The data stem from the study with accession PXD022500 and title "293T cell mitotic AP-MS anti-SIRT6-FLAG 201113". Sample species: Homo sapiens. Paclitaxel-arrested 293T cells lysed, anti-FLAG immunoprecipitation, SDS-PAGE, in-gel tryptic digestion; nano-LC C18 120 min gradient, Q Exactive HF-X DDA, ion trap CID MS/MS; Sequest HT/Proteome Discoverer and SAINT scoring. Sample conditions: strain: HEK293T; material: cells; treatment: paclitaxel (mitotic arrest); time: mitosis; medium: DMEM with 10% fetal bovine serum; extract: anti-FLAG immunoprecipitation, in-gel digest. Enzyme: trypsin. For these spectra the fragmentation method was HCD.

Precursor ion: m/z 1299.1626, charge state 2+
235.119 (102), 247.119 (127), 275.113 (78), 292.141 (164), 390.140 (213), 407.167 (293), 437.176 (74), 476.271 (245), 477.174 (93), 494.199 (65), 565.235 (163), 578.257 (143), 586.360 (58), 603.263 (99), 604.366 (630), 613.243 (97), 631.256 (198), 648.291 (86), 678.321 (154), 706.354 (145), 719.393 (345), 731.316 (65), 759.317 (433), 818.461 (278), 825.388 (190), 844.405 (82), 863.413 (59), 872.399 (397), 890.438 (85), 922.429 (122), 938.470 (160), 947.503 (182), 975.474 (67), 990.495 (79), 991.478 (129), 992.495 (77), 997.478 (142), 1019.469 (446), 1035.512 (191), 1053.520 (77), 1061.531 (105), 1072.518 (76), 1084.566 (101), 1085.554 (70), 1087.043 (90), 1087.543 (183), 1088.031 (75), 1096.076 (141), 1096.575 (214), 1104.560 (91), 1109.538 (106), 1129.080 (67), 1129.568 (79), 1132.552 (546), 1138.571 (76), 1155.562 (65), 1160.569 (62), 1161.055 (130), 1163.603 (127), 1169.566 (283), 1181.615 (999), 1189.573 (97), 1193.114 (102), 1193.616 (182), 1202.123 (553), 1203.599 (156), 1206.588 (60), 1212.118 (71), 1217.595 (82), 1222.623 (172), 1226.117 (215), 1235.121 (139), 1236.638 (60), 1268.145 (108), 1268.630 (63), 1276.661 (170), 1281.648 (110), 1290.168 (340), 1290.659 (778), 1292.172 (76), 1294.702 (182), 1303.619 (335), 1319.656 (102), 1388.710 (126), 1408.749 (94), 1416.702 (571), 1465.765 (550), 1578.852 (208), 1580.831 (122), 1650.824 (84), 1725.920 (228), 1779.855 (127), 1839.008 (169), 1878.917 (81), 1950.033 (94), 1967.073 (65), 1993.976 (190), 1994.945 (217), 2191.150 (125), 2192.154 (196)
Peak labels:
| m/z | ion |
|---|---|
| 476.271 | y4 |
| 604.366 | y5 +K |
| 719.393 | y6 +D |
| 818.461 | y7 +V |
| 947.503 | y8 +E |
| 1084.566 | y9 +H |
| 1181.615 | y10 +P |
| 1294.702 | y11 +L |
| 1408.749 | y12 +N |
| 1465.765 | y13 +G |
| 1578.852 | y14 +I |
| 1725.920 | y15 +F |
| 1839.008 | y16 +L |
| 1967.073 | y17 +Q |
| 2191.150 | y19 +SH |
| 1096.076 | y19^2 |
| 1202.123 | y21^2 +PD |
| 292.141 | b2 +[Carbamidomethyl]-HP |
| 407.167 | b3 +D |
| 494.199 | b4 +S |
| 631.256 | b5 +H |
| 759.317 | b6 +Q |
| 872.399 | b7 +L |
| 1019.469 | b8 +F |
| 1132.552 | b9 +I |
| 1189.573 | b10 +G |
| 1303.619 | b11 +N |
| 1416.702 | b12 +L |
| 1650.824 | b14 +PH |
| 1779.855 | b15 +E |
| 890.438 | b15^2 |
| 1878.917 | b16 +V |
| 997.478 | b17^2 +D |
| 1061.531 | b18^2 +K |
| 1169.566 | b20^2 +SE |
| 1226.117 | b21^2 +L |
| 586.360 | y5-H2O |
| 1163.603 | y10-H2O |
| 1950.033 | y17-NH3 |
| 1193.114 | y21-H2O^2 |
| 1193.616 | y21-NH3^2 |
| 613.243 | b5-H2O |
| 1160.569 | b20-H2O^2 |
| 1161.055 | b20-NH3^2 |
| 1217.595 | b21-NH3^2 |
| 603.263 | a5 |
| 844.405 | a7 |
| 991.478 | a8 |
| 1104.560 | a9 |
| 1388.710 | a12 |
| 1290.659 | parent-NH3^2 |
| 235.119 | int PH |
| 437.176 | int PDSH |
| 565.235 | int PDSHQ |
| 578.257 | int PHEVD |
| 678.321 | int PDSHQL |
| 706.354 | int PHEVDK |
| 1096.575 | y19^2 isotope |
| 2192.154 | y19 isotope |
Best match: [Carbamidomethyl]-HPDSHQLFIGNLPHEVDKSELK
Reliability: more likely than not, 75%
Other candidates: H[Carbamidomethyl]PDSHQLFIGNLPHEVDKSELK - less likely, 15%
The fragments leave the site open.
From protein: Ras GTPase-activating protein-binding protein 1 (G3BP1, Q13283) | Protein positions: 336-357 | Neutral mass: 2596.311 Da